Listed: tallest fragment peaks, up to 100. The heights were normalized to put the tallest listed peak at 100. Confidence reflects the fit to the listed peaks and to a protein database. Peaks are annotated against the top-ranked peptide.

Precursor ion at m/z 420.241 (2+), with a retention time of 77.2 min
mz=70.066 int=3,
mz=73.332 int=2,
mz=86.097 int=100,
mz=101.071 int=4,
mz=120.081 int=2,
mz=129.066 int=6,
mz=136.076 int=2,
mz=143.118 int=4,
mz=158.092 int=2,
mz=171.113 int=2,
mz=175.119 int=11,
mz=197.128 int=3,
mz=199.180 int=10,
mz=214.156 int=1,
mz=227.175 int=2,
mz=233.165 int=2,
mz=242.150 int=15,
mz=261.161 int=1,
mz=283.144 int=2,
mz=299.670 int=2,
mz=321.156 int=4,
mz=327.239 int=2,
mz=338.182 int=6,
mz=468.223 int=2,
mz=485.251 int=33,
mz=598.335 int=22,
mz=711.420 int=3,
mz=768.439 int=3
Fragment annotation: 86.097 (Imm-L/I), 101.071 (a(2)), 120.081 (Imm-F), 129.066 (b(2)), 136.076 (Imm-Y), 143.118 (int. GL-CO), 158.092 (y(1)-NH3), 171.113 (int. GL), 175.119 (y(1)), 199.180 (int. LI-CO), 214.156 (a(3)), 227.175 (int. LI), 233.165 (int. IF-CO), 242.150 (b(3)), 261.161 (int. IF), 299.670 (y(4) 2+), 321.156 (y(2)-NH3), 338.182 (y(2)), 468.223 (y(3)-NH3), 485.251 (y(3)), 598.335 (y(4)), 711.420 (y(5)), 768.439 (y(6))
ID: AGLIFYR
Confidence: 0.99
Not ruled out: -
Modifications: none | Backbone bonds with an ion: 6 of 6 | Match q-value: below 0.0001 | From protein: glycine hydroxymethyltransferase (NEMVEDRAFT_v1g184037, A7S060) | Protein positions: 277-283

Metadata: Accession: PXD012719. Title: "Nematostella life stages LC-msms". The sample under study is from Nematostella vectensis. Digestion protease: trypsin. Instrument: Q Exactive, HCD.